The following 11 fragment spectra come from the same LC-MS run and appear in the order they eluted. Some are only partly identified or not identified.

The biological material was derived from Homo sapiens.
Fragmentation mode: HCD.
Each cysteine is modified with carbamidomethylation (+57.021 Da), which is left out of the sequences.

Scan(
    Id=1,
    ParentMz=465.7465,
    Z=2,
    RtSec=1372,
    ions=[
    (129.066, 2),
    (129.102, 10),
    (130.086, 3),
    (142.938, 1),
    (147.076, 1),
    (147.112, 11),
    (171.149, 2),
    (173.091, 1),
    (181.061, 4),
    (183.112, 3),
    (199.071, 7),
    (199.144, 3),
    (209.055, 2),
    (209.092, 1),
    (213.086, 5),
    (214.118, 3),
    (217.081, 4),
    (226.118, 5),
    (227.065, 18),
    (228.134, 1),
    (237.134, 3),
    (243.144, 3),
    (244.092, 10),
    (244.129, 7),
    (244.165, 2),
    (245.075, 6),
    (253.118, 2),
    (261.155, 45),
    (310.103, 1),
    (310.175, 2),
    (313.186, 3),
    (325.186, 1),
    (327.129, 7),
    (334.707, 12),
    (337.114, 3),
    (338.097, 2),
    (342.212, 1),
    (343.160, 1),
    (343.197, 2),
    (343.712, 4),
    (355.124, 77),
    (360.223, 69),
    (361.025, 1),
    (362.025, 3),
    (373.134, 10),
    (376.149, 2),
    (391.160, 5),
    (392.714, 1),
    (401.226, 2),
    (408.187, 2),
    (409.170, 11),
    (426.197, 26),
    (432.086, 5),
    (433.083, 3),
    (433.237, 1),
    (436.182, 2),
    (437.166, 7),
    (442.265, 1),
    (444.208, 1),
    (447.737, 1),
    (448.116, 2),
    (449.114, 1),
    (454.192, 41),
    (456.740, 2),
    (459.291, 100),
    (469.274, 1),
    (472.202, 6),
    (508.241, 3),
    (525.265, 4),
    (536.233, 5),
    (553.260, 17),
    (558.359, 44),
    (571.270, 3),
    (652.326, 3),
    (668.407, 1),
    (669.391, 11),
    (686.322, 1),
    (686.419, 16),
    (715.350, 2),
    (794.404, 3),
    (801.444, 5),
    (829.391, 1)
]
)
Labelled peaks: 147.112 [y1+]; 261.155 [y2+]; 360.223 [y3+]; 459.291 [y4+]; 558.359 [y5+]; 686.419 [y6+]; 343.712 [y6++]; 801.444 [y7+]; 401.226 [y7++]; 245.075 [b2+]; 373.134 [b3+]; 472.202 [b4+]; 571.270 [b5+]; 129.102 [y1-H2O+]; 130.086 [y1-NH3+]; 243.144 [y2-H2O+]; 244.129 [y2-NH3+]; 342.212 [y3-H2O+]; 343.197 [y3-NH3+]; 442.265 [y4-NH3+]; 669.391 [y6-NH3+]; 392.714 [y7-NH3++]; 227.065 [b2-H2O+]; 355.124 [b3-H2O+]; 454.192 [b4-H2O+]; 553.260 [b5-H2O+]; 652.326 [b6-H2O+]; 217.081 [a2+]; 444.208 [a4+]; 456.740 [precursor-H2O++]; 171.149 [int VV-CO]; 199.144 [int VV]; 214.118 [int VN]; 228.134 [int QV]; 244.092 [int DQ]; 313.186 [int VVN]; 343.160 [int DQV]
Suggested sequence: EDQVVVNK (confident)
Mods: none; Share of listed intensity explained: 77%

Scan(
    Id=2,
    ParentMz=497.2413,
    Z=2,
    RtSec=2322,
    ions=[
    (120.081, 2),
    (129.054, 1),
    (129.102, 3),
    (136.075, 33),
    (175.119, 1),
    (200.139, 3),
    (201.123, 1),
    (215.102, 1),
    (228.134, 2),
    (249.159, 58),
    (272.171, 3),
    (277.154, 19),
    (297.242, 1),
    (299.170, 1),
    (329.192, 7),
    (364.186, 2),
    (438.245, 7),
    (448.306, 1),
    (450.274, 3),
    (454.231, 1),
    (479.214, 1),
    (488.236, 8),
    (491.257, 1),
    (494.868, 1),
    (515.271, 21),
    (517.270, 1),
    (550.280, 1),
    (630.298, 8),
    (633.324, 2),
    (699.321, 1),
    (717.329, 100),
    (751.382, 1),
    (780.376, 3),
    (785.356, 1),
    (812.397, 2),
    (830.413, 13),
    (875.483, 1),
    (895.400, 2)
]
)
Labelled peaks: 175.119 [y1+]; 272.171 [y2+]; 329.192 [y3+]; 515.271 [y4+]; 630.298 [y5+]; 717.329 [y6+]; 830.413 [y7+]; 277.154 [b2+]; 364.186 [b3+]; 479.214 [b4+]; 699.321 [y6-H2O+]; 812.397 [y7-H2O+]; 249.159 [a2+]; 488.236 [precursor-H2O++]; 201.123 [int LS]; 136.075 [imm Y]
Suggested sequence: YLSDWGPR (confident)
Mods: none; Share of listed intensity explained: 87%

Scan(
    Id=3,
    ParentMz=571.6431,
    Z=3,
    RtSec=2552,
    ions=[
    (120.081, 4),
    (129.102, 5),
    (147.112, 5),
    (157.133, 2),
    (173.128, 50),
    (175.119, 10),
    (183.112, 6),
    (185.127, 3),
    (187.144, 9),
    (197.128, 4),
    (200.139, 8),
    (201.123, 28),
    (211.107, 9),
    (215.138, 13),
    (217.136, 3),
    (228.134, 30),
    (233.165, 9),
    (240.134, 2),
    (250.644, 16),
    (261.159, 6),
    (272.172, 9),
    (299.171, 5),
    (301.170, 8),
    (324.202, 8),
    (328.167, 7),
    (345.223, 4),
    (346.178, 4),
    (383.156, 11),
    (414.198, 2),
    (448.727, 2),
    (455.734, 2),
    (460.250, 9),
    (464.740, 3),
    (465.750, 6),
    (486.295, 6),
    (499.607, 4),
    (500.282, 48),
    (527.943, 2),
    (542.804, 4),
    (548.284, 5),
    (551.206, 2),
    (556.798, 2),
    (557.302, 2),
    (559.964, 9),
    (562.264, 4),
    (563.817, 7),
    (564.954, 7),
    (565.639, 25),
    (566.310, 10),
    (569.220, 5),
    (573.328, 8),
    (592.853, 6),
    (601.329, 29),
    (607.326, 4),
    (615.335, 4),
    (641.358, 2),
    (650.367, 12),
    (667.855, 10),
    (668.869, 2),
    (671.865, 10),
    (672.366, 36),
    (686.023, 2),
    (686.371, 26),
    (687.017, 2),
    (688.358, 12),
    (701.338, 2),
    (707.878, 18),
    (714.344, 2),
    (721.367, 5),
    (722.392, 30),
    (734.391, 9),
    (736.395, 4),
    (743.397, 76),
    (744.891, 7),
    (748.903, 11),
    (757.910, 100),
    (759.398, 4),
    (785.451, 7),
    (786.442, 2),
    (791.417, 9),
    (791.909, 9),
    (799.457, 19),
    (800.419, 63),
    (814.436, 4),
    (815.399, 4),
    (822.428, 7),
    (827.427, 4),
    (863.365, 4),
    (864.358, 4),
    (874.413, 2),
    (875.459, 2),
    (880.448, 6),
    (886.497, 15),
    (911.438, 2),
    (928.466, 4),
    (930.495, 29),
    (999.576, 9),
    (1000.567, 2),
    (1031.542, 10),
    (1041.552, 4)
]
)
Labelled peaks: 175.119 [y1+]; 500.282 [y4+]; 250.644 [y4++]; 601.329 [y5+]; 301.170 [y5++]; 672.366 [y6+]; 785.451 [y7+]; 886.497 [y8+]; 999.576 [y9+]; 592.853 [y11++]; 650.367 [y12++]; 707.878 [y13++]; 743.397 [y14++]; 800.419 [y15++]; 228.134 [b2+]; 299.171 [b3+]; 414.198 [b4+]; 714.344 [b7+]; 827.427 [b8+]; 928.466 [b9+]; 464.740 [b9++]; 1041.552 [b10+]; 556.798 [b11++]; 607.326 [b12++]; 641.358 [y12-H2O++]; 734.391 [y14-H2O++]; 791.417 [y15-H2O++]; 791.909 [y15-NH3++]; 211.107 [b2-NH3+]; 569.220 [b6-NH3+]; 911.438 [b9-NH3+]; 455.734 [b9-H2O++]; 548.284 [b11-NH3++]; 200.139 [a2+]; 565.639 [precursor-H2O+++]; 157.133 [int LA-CO]; 185.127 [int LA]; 187.144 [int IT-CO]; 197.128 [int IT-H2O]; 215.138 [int IT]; 557.302 [b11++ isotope]
Suggested sequence: INADDGKITLATPLDR (confident)
Mods: none; Share of listed intensity explained: 48%

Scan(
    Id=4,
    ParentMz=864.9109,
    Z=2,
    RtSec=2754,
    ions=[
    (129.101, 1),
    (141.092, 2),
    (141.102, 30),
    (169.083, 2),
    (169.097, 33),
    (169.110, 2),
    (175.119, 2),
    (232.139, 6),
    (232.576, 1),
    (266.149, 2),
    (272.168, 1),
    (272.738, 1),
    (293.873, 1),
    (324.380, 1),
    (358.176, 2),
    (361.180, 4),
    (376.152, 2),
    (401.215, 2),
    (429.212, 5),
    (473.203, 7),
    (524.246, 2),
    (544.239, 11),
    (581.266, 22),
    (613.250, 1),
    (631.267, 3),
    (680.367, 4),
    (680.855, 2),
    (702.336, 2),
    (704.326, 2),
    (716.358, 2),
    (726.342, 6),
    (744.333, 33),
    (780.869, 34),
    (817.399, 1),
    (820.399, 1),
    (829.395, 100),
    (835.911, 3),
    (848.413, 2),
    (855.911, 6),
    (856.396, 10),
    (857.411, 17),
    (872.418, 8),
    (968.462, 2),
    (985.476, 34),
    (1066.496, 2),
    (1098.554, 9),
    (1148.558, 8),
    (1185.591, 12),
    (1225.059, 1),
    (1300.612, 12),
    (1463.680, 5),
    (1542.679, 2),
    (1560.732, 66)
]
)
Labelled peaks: 175.119 [y1+]; 232.139 [y2+]; 361.180 [y3+]; 524.246 [y4+]; 581.266 [y5+]; 744.333 [y6+]; 857.411 [y7+]; 985.476 [y8+]; 1098.554 [y9+]; 1185.591 [y10+]; 1300.612 [y11+]; 1463.680 [y12+]; 1560.732 [y13+]; 780.869 [y13++]; 829.395 [y14++]; 169.097 [b2+]; 266.149 [b3+]; 429.212 [b4+]; 544.239 [b5+]; 631.267 [b6+]; 872.418 [b8+]; 1148.558 [b10+]; 726.342 [b7-H2O+]; 968.462 [b9-NH3+]; 141.102 [a2+]; 401.215 [a4+]; 855.911 [precursor-H2O++]; 856.396 [precursor-NH3++]; 358.176 [int PPY]; 376.152 [int PYD]; 473.203 [int PPYD]; 704.326 [int PYDSIQ]
Suggested sequence: APPYDSIQIYGYEGR (confident)
Mods: none; Share of listed intensity explained: 93%

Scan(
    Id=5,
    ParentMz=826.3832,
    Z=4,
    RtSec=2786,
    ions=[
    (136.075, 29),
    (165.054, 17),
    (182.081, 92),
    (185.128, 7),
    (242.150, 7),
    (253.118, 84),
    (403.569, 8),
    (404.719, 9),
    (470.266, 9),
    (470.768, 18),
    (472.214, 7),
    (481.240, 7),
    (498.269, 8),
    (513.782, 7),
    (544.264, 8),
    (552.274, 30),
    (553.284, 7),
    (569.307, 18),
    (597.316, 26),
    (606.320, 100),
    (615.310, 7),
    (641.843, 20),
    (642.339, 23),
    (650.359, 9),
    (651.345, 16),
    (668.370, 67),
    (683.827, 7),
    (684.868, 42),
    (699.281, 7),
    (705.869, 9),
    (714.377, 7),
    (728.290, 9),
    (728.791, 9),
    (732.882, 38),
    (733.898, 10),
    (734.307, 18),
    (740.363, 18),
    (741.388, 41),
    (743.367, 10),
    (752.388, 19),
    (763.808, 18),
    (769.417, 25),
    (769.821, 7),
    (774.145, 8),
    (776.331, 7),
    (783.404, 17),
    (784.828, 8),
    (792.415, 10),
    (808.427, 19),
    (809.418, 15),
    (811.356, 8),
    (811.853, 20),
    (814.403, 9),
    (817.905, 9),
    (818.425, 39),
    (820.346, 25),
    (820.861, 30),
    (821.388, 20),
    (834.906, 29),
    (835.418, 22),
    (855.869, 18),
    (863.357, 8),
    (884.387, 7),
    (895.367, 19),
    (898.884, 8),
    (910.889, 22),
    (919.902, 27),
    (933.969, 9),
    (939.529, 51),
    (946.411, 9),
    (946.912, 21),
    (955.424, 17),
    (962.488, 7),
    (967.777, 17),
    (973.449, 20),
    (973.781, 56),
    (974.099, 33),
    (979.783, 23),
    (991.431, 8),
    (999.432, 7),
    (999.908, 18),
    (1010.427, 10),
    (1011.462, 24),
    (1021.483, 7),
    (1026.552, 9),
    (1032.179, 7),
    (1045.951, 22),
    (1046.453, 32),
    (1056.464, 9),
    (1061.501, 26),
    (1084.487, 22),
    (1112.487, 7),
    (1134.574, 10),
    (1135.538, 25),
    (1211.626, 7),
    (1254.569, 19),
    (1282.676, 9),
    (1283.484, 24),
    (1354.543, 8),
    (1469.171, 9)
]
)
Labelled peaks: 182.081 [y1+]; 253.118 [y2+]; 552.274 [y5+]; 910.889 [y19++]; 946.411 [y20++]; 1010.427 [y21++]; 1045.951 [y22++]; 242.150 [b2+]; 498.269 [b4+]; 569.307 [b5+]; 668.370 [b6+]; 769.417 [b7+]; 939.529 [b9+]; 1026.552 [b10+]; 1211.626 [b12+]; 1282.676 [b13+]; 481.240 [b4-NH3+]; 650.359 [b6-H2O+]; 651.345 [b6-NH3+]; 752.388 [b7-NH3+]; 808.427 [b8-H2O+]; 809.418 [b8-NH3+]; 136.075 [imm Y]; 946.912 [y20++ isotope]; 1046.453 [y22++ isotope]
Suggested sequence: QLQQAVTGISNAAQATASDDASQHQGGGGGELAY with an M+1 precursor (tentative) / QLQQAVTGISNAAQATASDDASQHQ[Deamidated]GGGGGELAY (doubtful)

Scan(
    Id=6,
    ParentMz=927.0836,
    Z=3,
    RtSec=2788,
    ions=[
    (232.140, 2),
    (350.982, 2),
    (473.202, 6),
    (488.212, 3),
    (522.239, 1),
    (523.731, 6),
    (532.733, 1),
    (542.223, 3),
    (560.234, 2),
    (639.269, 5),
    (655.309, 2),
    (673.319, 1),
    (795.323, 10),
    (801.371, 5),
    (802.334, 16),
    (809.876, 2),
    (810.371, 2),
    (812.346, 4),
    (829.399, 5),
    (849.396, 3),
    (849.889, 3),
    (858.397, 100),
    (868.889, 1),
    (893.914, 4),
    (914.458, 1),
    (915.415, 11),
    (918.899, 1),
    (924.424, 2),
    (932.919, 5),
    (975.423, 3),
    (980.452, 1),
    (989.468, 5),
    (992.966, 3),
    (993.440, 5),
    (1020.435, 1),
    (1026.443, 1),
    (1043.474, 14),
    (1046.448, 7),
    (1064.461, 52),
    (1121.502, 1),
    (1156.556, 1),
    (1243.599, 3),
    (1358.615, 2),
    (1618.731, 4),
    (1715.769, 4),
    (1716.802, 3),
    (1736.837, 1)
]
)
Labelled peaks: 232.140 [y2+]; 1043.474 [y9+]; 522.239 [y9++]; 1156.556 [y10+]; 1243.599 [y11+]; 1358.615 [y12+]; 1618.731 [y14+]; 809.876 [y14++]; 1715.769 [y15+]; 858.397 [y15++]; 893.914 [y16++]; 992.966 [y18++]; 795.323 [b7+]; 1064.461 [b10+]; 532.733 [b10++]; 812.346 [b15++]; 868.889 [b16++]; 1026.443 [y9-NH3+]; 849.396 [y15-H2O++]; 849.889 [y15-NH3++]; 488.212 [b9-H2O++]; 1046.448 [b10-H2O+]; 523.731 [b10-H2O++]; 473.202 [int PPYD]; 560.234 [int PPYDS]; 673.319 [int PPYDSI]; 810.371 [y14++ isotope]
Suggested sequence: LHEADNDPTAPPYDSIQ[Deamidated]IYGYEGRG (fairly confident)
Mods: deamidation on Q17; Share of listed intensity explained: 76%

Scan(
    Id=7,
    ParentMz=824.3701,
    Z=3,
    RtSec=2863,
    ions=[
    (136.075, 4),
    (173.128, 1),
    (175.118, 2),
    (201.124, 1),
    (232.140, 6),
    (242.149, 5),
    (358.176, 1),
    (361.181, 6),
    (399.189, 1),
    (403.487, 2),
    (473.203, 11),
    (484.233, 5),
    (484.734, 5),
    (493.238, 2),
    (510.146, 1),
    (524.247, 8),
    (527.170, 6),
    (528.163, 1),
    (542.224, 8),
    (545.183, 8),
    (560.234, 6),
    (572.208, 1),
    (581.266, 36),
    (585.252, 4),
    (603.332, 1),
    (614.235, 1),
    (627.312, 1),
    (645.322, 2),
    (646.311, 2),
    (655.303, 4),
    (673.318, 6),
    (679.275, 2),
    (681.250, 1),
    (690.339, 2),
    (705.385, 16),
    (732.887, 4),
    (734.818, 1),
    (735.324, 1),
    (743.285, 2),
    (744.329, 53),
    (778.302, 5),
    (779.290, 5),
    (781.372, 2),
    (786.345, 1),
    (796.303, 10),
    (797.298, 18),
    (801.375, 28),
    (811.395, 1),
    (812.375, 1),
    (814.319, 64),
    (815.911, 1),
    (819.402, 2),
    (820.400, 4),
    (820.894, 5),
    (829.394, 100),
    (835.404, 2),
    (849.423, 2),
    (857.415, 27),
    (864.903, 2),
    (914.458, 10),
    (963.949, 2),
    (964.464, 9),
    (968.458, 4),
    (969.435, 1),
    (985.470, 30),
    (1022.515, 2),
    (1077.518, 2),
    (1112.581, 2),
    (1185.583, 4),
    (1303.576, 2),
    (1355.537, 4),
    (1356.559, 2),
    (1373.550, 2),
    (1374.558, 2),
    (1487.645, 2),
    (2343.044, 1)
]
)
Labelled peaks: 175.118 [y1+]; 232.140 [y2+]; 361.181 [y3+]; 524.247 [y4+]; 581.266 [y5+]; 744.329 [y6+]; 857.415 [y7+]; 985.470 [y8+]; 493.238 [y8++]; 1185.583 [y10+]; 829.394 [y14++]; 545.183 [b5+]; 743.285 [b7+]; 814.319 [b8+]; 1373.550 [b13+]; 484.233 [y8-H2O++]; 527.170 [b5-H2O+]; 796.303 [b8-H2O+]; 797.298 [b8-NH3+]; 1355.537 [b13-H2O+]; 173.128 [int SI-CO]; 201.124 [int SI]; 242.149 [int IQ]; 358.176 [int PPY]; 473.203 [int PPYD]; 560.234 [int PPYDS]; 627.312 [int PTAPPY]; 673.318 [int PPYDSI]; 136.075 [imm Y]; 484.734 [y8-H2O++ isotope]; 1374.558 [b13+ isotope]
Suggested sequence: EADNDPTAPPYDSIQIYGYEGR (confident)
Mods: none; Share of listed intensity explained: 74%

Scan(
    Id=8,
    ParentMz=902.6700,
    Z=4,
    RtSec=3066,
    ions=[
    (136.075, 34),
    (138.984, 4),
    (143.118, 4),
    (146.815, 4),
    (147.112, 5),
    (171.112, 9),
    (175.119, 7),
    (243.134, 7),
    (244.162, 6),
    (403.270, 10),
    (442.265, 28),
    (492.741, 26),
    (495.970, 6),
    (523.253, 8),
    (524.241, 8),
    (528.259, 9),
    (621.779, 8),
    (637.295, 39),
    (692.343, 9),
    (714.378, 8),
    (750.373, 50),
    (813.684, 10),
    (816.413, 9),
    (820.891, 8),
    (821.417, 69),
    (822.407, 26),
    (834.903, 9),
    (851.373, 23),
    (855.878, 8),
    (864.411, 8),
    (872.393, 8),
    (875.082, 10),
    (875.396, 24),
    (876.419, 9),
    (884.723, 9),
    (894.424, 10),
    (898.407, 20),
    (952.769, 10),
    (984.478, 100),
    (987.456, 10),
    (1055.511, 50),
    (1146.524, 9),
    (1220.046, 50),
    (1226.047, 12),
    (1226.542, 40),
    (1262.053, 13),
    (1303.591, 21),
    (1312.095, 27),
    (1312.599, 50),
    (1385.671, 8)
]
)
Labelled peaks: 147.112 [y1+]; 523.253 [y4+]; 637.295 [y5+]; 750.373 [y6+]; 821.417 [y7+]; 984.478 [y8+]; 492.741 [y8++]; 1055.511 [y9+]; 528.259 [y9++]; 1226.047 [y24++]; 171.112 [b2+]; 442.265 [b5+]; 714.378 [b8+]; 1220.046 [b27++]; 1312.095 [b29++]; 1146.524 [b26-H2O++]; 1303.591 [b29-NH3++]; 143.118 [a2+]; 244.162 [a3+]; 243.134 [int EL]; 136.075 [imm Y]; 1226.542 [y24++ isotope]; 1312.599 [b29++ isotope]
Suggested sequence: AVTGISNAAQATASDDASQHQGGGGGELAYALNNFDK with an M+1 precursor (fairly confident)
Mods: none; Share of listed intensity explained: 70%

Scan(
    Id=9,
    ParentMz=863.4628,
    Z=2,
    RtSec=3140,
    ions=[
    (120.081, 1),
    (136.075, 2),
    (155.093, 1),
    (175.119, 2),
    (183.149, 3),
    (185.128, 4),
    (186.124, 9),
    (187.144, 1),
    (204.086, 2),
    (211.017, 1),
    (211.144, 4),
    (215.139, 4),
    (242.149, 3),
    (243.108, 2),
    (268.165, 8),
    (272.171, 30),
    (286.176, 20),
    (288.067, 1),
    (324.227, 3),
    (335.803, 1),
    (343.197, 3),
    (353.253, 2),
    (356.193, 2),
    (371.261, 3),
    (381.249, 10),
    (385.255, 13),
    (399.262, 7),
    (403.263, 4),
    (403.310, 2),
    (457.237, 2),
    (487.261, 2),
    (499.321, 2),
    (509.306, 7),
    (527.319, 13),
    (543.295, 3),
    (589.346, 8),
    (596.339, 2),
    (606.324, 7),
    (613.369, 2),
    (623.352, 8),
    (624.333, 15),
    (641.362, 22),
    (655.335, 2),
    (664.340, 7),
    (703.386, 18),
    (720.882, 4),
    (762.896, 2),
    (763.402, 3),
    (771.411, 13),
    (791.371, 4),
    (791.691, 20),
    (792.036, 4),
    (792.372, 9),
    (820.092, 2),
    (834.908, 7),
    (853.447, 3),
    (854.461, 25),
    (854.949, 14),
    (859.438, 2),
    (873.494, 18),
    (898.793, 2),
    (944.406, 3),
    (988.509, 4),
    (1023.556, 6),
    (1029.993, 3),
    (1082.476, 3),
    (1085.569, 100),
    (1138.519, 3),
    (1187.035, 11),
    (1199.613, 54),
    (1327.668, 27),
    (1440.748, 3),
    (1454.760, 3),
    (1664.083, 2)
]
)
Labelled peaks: 175.119 [y1+]; 272.171 [y2+]; 385.255 [y3+]; 589.346 [y5+]; 703.386 [y6+]; 873.494 [y8+]; 988.509 [y9+]; 1085.569 [y10+]; 543.295 [y10++]; 1199.613 [y11+]; 1327.668 [y12+]; 664.340 [y12++]; 1440.748 [y13+]; 720.882 [y13++]; 771.411 [y14++]; 185.128 [b2+]; 286.176 [b3+]; 399.262 [b4+]; 527.319 [b5+]; 641.362 [b6+]; 853.447 [b8+]; 1023.556 [b10+]; 1454.760 [b14+]; 655.335 [y12-H2O++]; 762.896 [y14-NH3++]; 268.165 [b3-H2O+]; 381.249 [b4-H2O+]; 509.306 [b5-H2O+]; 623.352 [b6-H2O+]; 624.333 [b6-NH3+]; 499.321 [a5+]; 613.369 [a6+]; 854.461 [precursor-H2O++]; 854.949 [precursor-NH3++]; 183.149 [int IP-CO]; 187.144 [int TL-CO]; 211.144 [int IP]; 215.139 [int TL]; 242.149 [int LQ]; 243.108 [int QN]; 343.197 [int TLQ]; 356.193 [int LQN]; 457.237 [int TLQN]; 120.081 [imm F]; 763.402 [y14-NH3++ isotope]
Suggested sequence: IATLQNPDGINGFIPR (tentative) / IATLQNPDGINGFLPR (tentative)
The I/L forms fit the peaks equally well.

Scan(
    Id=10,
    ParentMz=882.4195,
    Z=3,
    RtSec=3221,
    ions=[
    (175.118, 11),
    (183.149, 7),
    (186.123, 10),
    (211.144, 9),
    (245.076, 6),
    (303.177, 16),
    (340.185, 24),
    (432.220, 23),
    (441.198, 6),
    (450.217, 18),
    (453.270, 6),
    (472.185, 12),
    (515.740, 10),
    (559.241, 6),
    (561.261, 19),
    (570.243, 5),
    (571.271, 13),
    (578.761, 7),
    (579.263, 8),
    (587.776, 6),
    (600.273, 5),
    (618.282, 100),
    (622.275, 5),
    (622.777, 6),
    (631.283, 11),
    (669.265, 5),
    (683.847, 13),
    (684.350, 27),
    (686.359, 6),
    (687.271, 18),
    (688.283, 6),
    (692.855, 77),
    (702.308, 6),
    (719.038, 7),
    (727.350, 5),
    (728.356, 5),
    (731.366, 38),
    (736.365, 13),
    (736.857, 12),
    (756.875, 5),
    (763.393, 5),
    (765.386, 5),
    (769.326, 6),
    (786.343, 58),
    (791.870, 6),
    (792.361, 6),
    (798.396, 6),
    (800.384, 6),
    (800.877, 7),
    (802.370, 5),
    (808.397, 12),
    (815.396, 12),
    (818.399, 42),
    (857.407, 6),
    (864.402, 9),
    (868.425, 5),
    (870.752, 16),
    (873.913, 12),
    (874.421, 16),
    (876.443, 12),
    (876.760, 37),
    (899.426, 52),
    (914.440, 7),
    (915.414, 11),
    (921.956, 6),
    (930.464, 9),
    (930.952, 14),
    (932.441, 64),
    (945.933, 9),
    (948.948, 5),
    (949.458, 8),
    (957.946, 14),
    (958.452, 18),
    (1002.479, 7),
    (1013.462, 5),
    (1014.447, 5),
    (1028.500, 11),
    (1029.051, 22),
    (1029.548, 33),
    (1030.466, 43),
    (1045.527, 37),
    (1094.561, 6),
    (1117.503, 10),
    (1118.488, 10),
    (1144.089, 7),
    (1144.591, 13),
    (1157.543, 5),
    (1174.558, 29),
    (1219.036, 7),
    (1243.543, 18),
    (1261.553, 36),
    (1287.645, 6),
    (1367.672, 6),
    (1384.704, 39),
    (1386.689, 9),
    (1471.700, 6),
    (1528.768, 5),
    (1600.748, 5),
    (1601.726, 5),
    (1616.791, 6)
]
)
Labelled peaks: 175.118 [y1+]; 303.177 [y2+]; 432.220 [y3+]; 561.261 [y4+]; 618.282 [y5+]; 731.366 [y6+]; 818.399 [y7+]; 932.441 [y8+]; 1045.527 [y9+]; 1174.558 [y10+]; 1287.645 [y11+]; 1384.704 [y12+]; 692.855 [y12++]; 736.365 [y13++]; 1528.768 [y14+]; 808.397 [y15++]; 873.913 [y16++]; 930.464 [y17++]; 472.185 [b4+]; 687.271 [b6+]; 786.343 [b7+]; 899.426 [b8+]; 1030.466 [b9+]; 1117.503 [b10+]; 1261.553 [b12+]; 1471.700 [b14+]; 600.273 [y5-H2O+]; 800.384 [y7-H2O+]; 915.414 [y8-NH3+]; 1028.500 [y9-NH3+]; 1157.543 [y10-NH3+]; 1367.672 [y12-NH3+]; 683.847 [y12-H2O++]; 669.265 [b6-H2O+]; 1243.543 [b12-H2O+]; 1002.479 [a9+]; 183.149 [int PL-CO]; 211.144 [int PL]; 340.185 [int PLE]; 453.270 [int PLEL]; 874.421 [y16++ isotope]
Suggested sequence: PMN[Deamidated]QSQVLMSGSPLELNSLGEEQR (tentative) / PMNQ[Deamidated]SQVLMSGSPLELNSLGEEQR (tentative)
The doubt is over which residue is modified.

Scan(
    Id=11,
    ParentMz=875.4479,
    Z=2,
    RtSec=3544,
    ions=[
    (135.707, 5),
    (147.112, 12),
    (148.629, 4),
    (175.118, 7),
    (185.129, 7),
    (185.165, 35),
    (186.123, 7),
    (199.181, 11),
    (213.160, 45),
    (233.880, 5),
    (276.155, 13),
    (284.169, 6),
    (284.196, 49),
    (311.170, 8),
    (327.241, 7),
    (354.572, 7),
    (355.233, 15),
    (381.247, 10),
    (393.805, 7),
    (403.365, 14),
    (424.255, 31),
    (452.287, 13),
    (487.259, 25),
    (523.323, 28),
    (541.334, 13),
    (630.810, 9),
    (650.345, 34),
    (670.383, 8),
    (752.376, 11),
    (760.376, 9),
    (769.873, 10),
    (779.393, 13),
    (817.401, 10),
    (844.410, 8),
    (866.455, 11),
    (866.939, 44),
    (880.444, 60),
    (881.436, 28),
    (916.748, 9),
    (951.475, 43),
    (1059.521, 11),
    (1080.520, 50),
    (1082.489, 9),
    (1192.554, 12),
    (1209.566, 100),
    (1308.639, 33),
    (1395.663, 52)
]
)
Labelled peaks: 147.112 [y1+]; 276.155 [y2+]; 650.345 [y5+]; 779.393 [y6+]; 880.444 [y7+]; 951.475 [y8+]; 1080.520 [y9+]; 1209.566 [y10+]; 1308.639 [y11+]; 1395.663 [y12+]; 213.160 [b2+]; 284.196 [b3+]; 355.233 [b4+]; 541.334 [b6+]; 670.383 [b7+]; 1192.554 [y10-NH3+]; 760.376 [y14-H2O++]; 817.401 [y15-NH3++]; 424.255 [b5-H2O+]; 523.323 [b6-H2O+]; 185.165 [a2+]; 327.241 [a4+]; 866.455 [precursor-H2O++]; 866.939 [precursor-NH3++]; 185.129 [int LA]
Suggested sequence: VLAASVEQ[Deamidated]ATENFLEK (confident)
Mods: deamidation on Q8; Share of listed intensity explained: 77%